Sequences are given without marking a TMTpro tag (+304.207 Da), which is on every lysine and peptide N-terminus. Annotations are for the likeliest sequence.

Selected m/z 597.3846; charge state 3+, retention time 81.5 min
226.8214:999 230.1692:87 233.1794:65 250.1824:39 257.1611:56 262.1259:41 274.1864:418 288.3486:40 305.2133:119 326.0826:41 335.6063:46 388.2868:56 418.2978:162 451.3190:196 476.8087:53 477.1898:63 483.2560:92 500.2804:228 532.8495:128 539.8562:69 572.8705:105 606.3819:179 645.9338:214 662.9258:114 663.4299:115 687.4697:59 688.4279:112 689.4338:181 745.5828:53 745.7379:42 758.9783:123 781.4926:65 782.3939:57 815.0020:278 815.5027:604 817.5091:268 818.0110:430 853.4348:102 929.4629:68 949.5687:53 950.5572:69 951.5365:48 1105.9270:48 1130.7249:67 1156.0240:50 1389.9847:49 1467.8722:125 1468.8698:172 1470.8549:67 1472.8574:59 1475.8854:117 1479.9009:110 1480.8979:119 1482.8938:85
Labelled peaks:
| m/z | ion |
|---|---|
| 274.1864 | y2 |
| 500.2804 | y4 |
| 572.8705 | y7++ |
| 418.2978 | b1 |
| 539.8562 | b4++ |
| 645.9338 | b6++ |
| 758.9783 | b8++ |
| 257.1611 | y2-NH3 |
| 483.2560 | y4-NH3 |
| 305.2133 | whole tag |
Match: LIDKLVPEVR
P(correct): 0.98
Calculated monoisotopic mass: 1789.1323 Da
Matched intensity: 21%
Bonds covered: 5 of 9
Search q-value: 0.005
Protein: Protein-P-II uridylyltransferase (glnD, Q6MLQ2)
Taxon: Bdellovibrio bacteriovorus
Residues the ladder does not order: I2-D3, L5-V6, P7-E8, V9-R10

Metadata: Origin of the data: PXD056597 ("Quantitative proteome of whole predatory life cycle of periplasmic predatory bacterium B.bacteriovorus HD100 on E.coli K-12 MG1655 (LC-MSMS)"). The sample was taken from Bdellovibrio bacteriovorus HD100. The sample: strain: HD100 and K-12 MG1655; material: cell pellet; genotype: wild type; medium: Ca/HEPES buffer. The peptides come from proteins digested with trypsin. Source instrument: Orbitrap Fusion Lumos.